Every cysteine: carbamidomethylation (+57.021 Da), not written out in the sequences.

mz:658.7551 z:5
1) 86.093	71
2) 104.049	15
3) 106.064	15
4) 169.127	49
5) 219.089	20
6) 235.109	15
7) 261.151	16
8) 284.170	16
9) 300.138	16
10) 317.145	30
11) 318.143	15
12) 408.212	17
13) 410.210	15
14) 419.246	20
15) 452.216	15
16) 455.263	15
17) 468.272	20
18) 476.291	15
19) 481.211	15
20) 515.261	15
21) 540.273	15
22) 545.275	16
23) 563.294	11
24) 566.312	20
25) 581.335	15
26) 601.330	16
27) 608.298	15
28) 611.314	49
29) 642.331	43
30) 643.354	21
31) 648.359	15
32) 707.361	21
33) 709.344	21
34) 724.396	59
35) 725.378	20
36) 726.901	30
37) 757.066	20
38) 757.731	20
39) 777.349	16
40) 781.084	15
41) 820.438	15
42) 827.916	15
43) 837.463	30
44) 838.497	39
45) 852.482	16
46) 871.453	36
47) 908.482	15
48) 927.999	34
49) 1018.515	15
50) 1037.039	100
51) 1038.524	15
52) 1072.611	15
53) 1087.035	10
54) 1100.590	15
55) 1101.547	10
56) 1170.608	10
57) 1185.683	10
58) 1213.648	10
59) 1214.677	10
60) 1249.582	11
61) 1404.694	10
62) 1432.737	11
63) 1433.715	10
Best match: GPVTNAAILLAPVSMLSSDFRPSLPLPHFNK, 90%
Modified residues: none
Chemical formula: C151H241N39O41S
Calculated monoisotopic mass: 3288.7693 Da
Precursor error: -9.2 ppm
Matched intensity: 37%
Backbone bonds with an ion: 13 of 30
Taxon: Homo sapiens
Observed mass: 3288.739 Da
Order not fixed by the main ion series: G1-A6, P12-V13, S14-M15, S17-D19, F20-L24, P25-L26, H28-F29, N30-K31
Ions assigned:
* 261.15 = y2
* 452.22 = b5-NH3
* 540.27 = b6
* 545.28 = y4
* 566.31 = y10-H2O++
* 611.31 = b7
* 642.33 = y5
* 707.36 = b8-NH3
* 724.40 = b8
* 726.90 = y12++
* 757.07 = y20+++
* 852.48 = y7
* 871.45 = y15++
* 928.00 = y16++
* 1037.04 = y18++
* 1170.61 = y21++

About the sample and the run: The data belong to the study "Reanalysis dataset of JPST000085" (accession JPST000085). Sample origin: Homo sapiens. Deep single-shot proteome profiling of a human induced pluripotent stem cell line using a two-meter monolithic silica C18 capillary column without prefractionation. There are no experimental groups; runs appear to be repeated analyses of three samples. Sample details: strain: 585A1 induced pluripotent stem cell line; material: cells. The enzyme used for digestion was trypsin. Spectrometer: TripleTOF 5600.